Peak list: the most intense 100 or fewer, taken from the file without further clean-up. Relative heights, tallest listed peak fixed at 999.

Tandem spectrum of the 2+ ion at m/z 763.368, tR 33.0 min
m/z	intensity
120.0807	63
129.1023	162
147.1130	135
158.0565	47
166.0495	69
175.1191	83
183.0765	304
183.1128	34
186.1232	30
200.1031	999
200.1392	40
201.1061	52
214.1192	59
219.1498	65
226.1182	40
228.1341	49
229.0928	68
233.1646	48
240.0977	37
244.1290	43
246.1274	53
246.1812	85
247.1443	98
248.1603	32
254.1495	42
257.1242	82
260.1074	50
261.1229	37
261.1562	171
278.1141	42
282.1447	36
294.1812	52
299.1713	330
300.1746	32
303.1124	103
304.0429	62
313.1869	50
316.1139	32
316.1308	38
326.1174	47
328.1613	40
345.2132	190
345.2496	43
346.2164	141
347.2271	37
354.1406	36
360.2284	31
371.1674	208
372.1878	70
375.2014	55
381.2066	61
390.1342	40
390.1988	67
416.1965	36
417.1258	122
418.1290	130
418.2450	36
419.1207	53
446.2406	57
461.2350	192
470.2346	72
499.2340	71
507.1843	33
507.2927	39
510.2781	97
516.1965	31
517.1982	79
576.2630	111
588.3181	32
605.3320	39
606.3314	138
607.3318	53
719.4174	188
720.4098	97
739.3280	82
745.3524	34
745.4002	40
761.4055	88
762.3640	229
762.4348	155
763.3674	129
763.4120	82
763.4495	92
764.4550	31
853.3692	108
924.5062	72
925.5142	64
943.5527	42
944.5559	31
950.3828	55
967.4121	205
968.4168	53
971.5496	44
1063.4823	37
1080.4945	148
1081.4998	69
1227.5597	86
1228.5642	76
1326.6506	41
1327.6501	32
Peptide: AQVFLNNYDAENK - confident
Molecular formula: C67H100N18O23 | Monoisotopic mass: 1524.7209 Da | Explained intensity: 50% | Bond coverage: 11 of 12 | Protein's organism: Homo sapiens
Annotation: 120.08 immonium F; 129.10 y1-H2O; 147.11 y1; 183.08 b2-NH3; 200.10 b2; 200.14 QV-CO internal; 201.11 b2 M+1; 219.15 VF-CO internal; 228.13 QV internal; 229.09 NN internal; 244.13 y2-NH3; 247.14 VF internal; 261.16 y2; 278.11 NY internal; 282.14 b3-NH3; 299.17 b3; 300.17 b3 M+1; 316.11 DAE internal; 360.23 VFL internal; 372.19 y3-H2O; 375.20 QVF internal; 390.20 y3; 418.25 a4; 446.24 b4; 461.24 y4; 507.18 NNYD internal; 576.26 y5; 739.33 y6; 763.37 p^2+; 853.37 y7; 950.38 y8-NH3; 967.41 y8; 968.42 y8 M+1; 1080.49 y9; 1081.50 y9 M+1; 1227.56 y10; 1228.56 y10 M+1

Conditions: The sample was prepared from Homo sapiens. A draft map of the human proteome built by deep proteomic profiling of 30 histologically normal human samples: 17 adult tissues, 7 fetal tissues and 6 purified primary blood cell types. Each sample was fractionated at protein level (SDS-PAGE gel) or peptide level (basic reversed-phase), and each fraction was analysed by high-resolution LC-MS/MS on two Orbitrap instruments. Conditions of this sample: clinical group: histologically normal; time: adult; material: monocytes; extract: basic reversed-phase peptide fractionation; method: basic reversed-phase fractionation, LTQ Orbitrap Elite; fraction: 03. Fragmentation: HCD.